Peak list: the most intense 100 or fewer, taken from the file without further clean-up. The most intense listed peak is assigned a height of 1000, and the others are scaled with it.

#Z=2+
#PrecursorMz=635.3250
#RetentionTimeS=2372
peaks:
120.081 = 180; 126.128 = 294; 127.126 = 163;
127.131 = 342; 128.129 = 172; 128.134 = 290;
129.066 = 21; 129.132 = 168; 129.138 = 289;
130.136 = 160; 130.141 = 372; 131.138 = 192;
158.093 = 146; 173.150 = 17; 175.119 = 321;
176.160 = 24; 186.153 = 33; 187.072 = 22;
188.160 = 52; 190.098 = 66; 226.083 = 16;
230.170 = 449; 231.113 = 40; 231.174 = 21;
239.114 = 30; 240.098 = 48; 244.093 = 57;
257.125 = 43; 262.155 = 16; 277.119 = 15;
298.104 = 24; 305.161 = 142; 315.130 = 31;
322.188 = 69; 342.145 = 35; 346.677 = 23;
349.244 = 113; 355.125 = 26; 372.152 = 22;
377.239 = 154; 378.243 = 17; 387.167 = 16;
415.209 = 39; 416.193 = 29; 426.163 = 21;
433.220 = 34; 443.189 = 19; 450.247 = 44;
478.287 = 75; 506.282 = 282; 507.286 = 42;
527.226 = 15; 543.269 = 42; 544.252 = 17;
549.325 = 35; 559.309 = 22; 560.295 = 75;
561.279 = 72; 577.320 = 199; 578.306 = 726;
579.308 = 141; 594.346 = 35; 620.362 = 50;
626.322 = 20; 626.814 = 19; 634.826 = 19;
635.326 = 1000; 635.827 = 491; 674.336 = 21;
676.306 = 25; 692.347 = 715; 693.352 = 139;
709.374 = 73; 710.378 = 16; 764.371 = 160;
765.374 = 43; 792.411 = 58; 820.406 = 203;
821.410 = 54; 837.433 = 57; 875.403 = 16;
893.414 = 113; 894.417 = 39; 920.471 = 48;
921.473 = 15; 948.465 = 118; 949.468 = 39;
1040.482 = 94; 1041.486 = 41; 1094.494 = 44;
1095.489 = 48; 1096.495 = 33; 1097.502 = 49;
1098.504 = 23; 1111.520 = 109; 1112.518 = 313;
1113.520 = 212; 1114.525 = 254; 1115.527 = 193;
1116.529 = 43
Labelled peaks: y1 +R = 175.119, y2 +F = 322.188, y3 +Q = 450.247, y4 +Q = 578.306, y6 +AD = 764.371, y7 +E = 893.414, b1 +(+229.16)-F = 377.239, b2 +E = 506.282, b3 +A = 577.320, b4 +D = 692.347, b5 +Q = 820.406, b6 +Q = 948.465, y1-17 = 158.093, y2-17 = 305.161, y3-17 = 433.220, y4-18 = 560.295, y4-17 = 561.279, y5-17 = 676.306, y7-18 = 875.403, b3-18 = 559.309, b4-18 = 674.336, a1 = 349.244, a2 = 478.287, a3 = 549.325, a5 = 792.411, a6 = 920.471, prec-18^2+ = 626.322, prec-17^2+ = 626.814, prec^2+ = 635.326, internal AD = 187.072, internal DQ = 244.093, internal QQ = 257.125, internal ADQ = 315.130, internal DQQ = 372.152, internal ADQQ = 443.189, F immonium = 120.081, cleaved tag = 230.170, tag reporter = 126.128, tag reporter = 127.126, tag reporter = 127.131, tag reporter = 128.129, tag reporter = 128.134, tag reporter = 129.132, tag reporter = 129.138, tag reporter = 130.136, tag reporter = 130.141, tag reporter = 131.138, cleaved tag 13C = 231.174, b1 13C = 378.243, b2 13C = 507.286, y4 13C = 579.308, prec^2+ 13C = 635.827, b4 13C = 693.352, y6 13C = 765.374, b5 13C = 821.410, y7 13C = 894.417, a6 13C = 921.473, b6 13C = 949.468
Possible sequences:
#1 (+229.16)-FEADQQFR (99%)
Modifications: a TMT 6/10/11-plex tag on the N-terminus
Elemental formula: C54[13C]4H85N14[15N]O17
Precursor error: +0.2 ppm
Matched intensity: 80%
Neutral mass: 1268.635 Da

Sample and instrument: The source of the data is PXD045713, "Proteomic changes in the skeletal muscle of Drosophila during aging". This sample is of Drosophila melanogaster origin. Recorded for this sample: run type: fraction series; strain: w1118; material: thorax (skeletal muscle), male; mixed conditions: age 1 week and 8 weeks; fraction: 11. Proteolytic enzyme: trypsin. The spectra come from Orbitrap Fusion, and fragmentation was by HCD.